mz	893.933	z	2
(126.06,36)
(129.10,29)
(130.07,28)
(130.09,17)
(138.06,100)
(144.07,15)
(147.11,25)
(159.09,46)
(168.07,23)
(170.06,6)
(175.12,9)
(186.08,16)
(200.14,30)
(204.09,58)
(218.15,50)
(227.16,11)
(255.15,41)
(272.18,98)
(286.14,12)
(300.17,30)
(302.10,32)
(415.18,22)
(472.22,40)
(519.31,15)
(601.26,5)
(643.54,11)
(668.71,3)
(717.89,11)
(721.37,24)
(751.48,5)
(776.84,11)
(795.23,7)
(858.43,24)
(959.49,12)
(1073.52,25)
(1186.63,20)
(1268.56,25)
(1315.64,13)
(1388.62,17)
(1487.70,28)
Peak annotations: 147.11 y1; 218.15 y2; 519.31 y5; 721.37 y7; 858.43 y8; 959.49 y9; 1073.52 y10; 1186.63 y11; 1315.64 y12; 1487.70 y13; 300.17 b2; 472.22 b3; 601.26 b4; 1268.56 b10; 129.10 y1-H2O; 130.09 y1-NH3; 776.84 b13-NH3++; 272.18 a2; 286.14 int. LD[Carbamidomethyl]; 302.10 int. D[Carbamidomethyl]E; 415.18 int. LD[Carbamidomethyl]E; 159.09 immonium W
Interpretation: WLD[Carbamidomethyl]ELNTHSDTTVAK
Confidence in the match: 75%

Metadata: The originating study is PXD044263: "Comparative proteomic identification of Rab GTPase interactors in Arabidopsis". Organism of origin: Arabidopsis thaliana. Conditions of this sample: strain: Col-0; material: roots; treatment: naphthyl acetic acid; dose: 5 µM; time: 3 days after treatment (17 days growth); medium: 0.3x Murashige and Skoog, 1% sucrose, liquid; extract: anti-GFP co-immunoprecipitation of crosslinked microsomes. Protease: trypsin. Source instrument: Q Exactive.